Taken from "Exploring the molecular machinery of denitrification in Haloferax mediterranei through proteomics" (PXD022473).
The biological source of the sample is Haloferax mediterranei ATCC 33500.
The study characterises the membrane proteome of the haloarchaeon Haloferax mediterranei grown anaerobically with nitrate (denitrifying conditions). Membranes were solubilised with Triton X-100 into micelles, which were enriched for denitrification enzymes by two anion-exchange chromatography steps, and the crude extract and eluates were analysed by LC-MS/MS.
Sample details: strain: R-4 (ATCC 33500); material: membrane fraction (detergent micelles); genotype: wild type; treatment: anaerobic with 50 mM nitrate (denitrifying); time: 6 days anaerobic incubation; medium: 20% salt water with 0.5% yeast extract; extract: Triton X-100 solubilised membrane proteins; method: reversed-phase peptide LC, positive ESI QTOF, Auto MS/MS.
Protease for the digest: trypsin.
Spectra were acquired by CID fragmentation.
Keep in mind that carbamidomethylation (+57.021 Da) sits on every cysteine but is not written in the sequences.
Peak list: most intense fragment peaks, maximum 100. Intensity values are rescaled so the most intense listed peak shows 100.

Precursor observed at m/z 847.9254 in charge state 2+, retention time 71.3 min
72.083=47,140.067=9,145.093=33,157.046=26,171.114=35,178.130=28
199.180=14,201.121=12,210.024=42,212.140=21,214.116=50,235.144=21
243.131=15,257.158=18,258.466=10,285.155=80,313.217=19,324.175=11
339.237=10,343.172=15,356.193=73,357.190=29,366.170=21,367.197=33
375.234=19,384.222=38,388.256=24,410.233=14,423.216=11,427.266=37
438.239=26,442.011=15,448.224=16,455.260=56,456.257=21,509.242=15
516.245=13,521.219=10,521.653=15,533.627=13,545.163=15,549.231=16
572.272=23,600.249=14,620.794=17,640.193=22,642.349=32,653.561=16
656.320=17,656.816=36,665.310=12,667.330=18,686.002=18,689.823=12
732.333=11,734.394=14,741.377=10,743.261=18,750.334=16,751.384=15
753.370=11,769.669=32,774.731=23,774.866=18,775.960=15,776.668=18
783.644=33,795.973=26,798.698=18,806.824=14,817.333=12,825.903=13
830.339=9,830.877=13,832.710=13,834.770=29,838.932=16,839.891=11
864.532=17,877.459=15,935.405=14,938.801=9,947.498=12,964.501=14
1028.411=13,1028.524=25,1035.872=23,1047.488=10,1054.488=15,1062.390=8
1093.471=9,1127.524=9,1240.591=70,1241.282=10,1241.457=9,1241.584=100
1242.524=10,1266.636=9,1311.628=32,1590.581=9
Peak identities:
- 72.083: V immonium
- 214.116: b2
- 257.158: a3
- 285.155: b3
- 356.193: int NAVA
- 367.197: b4-NH3
- 384.222: b4
- 427.266: a5
- 438.239: b5-NH3
- 448.224: y4
- 455.260: b5
- 572.272: y10++
- 620.794: y11++
- 656.320: y12++
- 667.330: b7
- 741.377: y14++
- 838.932: prec-H2O++
- 947.498: b10-NH3
- 964.501: b10
- 1028.524: y9
- 1240.591: y11
- 1241.584: y11 13C
- 1311.628: y12
What it could be:
1) VNAVAPDPLSPWGTDR - very strong, 99%
Modifications: none | Formula: C75H115N21O24 | Monoisotopic mass: 1693.8424 Da | Matched intensity: 39% | Bond coverage: 8 of 15 | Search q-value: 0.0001